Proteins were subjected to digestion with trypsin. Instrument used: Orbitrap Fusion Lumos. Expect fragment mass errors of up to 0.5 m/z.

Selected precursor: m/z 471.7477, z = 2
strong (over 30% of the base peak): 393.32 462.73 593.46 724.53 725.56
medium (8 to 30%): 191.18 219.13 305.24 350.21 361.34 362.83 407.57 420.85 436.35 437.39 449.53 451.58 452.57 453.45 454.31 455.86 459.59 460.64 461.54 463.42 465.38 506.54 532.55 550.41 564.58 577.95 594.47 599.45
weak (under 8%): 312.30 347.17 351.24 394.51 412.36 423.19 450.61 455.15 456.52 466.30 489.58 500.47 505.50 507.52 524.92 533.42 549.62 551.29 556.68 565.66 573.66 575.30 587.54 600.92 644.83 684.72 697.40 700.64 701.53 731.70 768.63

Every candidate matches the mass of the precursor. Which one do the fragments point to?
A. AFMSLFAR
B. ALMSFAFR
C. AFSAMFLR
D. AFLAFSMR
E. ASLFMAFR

A

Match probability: 99%
Ion assignments: 724.53 (y6); 462.73 (p-H2O++); 593.46 (y5); 393.32 (y3); 725.56 (y6 13C); 594.47 (y5 13C); 550.41 (b5); 219.13 (b2); 362.83 (y6++); 506.54 (y4); 437.39 (b4); 350.21 (b3); 191.18 (a2); 436.35 (y7++); 697.40 (b6); 394.51 (y3 13C); 768.63 (b7); 551.29 (b5 13C); 507.52 (y4 13C)